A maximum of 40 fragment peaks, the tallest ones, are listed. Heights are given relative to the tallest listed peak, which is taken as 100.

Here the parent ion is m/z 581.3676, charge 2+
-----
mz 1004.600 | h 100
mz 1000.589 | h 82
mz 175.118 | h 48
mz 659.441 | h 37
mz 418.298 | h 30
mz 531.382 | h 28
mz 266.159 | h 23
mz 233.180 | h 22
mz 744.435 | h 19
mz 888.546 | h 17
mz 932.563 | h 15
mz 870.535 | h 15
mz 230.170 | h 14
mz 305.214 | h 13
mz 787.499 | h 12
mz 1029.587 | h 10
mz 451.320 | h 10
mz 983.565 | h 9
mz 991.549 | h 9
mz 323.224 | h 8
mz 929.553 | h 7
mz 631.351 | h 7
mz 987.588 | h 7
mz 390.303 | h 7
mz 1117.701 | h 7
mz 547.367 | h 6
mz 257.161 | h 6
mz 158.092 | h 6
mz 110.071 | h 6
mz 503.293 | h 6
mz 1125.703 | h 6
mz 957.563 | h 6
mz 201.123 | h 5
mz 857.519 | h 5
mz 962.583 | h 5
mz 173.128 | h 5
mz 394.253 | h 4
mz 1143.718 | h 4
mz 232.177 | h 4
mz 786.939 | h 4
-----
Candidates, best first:
* (+304.21)-LLQQTVR 99%
Modified residues: a TMTpro tag on the N-terminus; Formula: C45[13C]7H93N13[15N]2O14; Precursor mass error: +0.4 ppm; Bonds covered: 6 of 6; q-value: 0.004; From protein: TBC1 domain family member 2B (Tbc1d2b, Q3U0J8); Protein positions: 369-375; Observed mass: 1160.721 Da; Residues whose order the peaks leave open: none
Fragment ions:
  175.118 y1
  503.293 y4
  631.351 y5
  744.435 y6
  418.298 b1
  531.382 b2
  659.441 b3
  787.499 b4
  888.546 b5
  158.092 y1-NH3
  257.161 y2-NH3
  870.535 b5-H2O
  390.303 a1
  305.214 tag ion

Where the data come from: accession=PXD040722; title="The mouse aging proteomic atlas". Derived from Mus musculus. Sample conditions: strain: C57BL/6J; genotype: wild type; mixed in run: ages 6, 15, 24 and 30 months. Enzymatic digestion was performed using trypsin. For these measurements the instrument was Orbitrap Fusion Lumos.